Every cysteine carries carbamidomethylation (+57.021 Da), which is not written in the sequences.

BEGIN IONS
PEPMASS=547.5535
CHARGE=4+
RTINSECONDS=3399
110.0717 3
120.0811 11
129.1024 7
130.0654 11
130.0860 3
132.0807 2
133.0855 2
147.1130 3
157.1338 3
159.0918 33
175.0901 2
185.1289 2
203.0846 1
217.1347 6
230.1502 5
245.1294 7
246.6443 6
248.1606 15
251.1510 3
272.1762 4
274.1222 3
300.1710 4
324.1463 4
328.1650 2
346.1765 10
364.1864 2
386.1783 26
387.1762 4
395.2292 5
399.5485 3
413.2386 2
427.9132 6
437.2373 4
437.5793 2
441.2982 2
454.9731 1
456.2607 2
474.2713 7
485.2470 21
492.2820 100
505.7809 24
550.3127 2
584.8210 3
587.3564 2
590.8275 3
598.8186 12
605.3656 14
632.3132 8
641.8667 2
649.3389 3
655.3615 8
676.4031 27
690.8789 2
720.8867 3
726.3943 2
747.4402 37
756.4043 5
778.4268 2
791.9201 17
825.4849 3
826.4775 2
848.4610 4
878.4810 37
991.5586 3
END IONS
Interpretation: RNDVFKIHWLMAALPFTK, 99%
PTMs: none | Monoisotopic mass: 2186.1823 Da | Mass error: +1.2 ppm | Backbone bonds with an ion: 13 of 17 | Protein: Protein GPR107 (GPR107, Q5VW38) | Protein positions: 288-305 | Measured neutral mass: 2186.185 Da | Stretches of unproven order: R1-D3, K6-H8
Ions assigned: 492.2820: y4; 878.4810: y8; 747.4402: y7; 159.0918: imm. W; 676.4031: y6; 386.1783: b3; 505.7809: b8(2+); 485.2470: b4; 791.9201: b13(2+); 248.1606: y2; 605.3656: y5; 598.8186: b9(2+); 120.0811: imm. F; 346.1765: PFT internal; 655.3615: b10(2+); 632.3132: b5; 474.2713: y4-H2O; 129.1024: y1-H2O; 245.1294: LM internal; 246.6443: y4(2+); 395.2292: y3; 756.4043: b12(2+); 230.1502: y2-H2O; 272.1762: WL-CO internal; 324.1463: HW internal; 848.4610: b14(2+); 300.1710: WL internal; 157.1338: AL-CO internal; 110.0717: imm. H; 720.8867: b11(2+); 991.5586: y9; 649.3389: y11-NH3(2+); 147.1130: y1; 251.1510: IH internal; 399.5485: b9(3+); 130.0860: y1-NH3; 274.1222: MAA internal; 175.0901: MA-CO internal; 550.3127: IHWL internal; 185.1289: AL internal; 587.3564: y5-H2O; 328.1650: PFT-H2O internal; 203.0846: MA internal

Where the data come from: The sample derives from Homo sapiens. Enzyme: trypsin. Fragmentation type: HCD.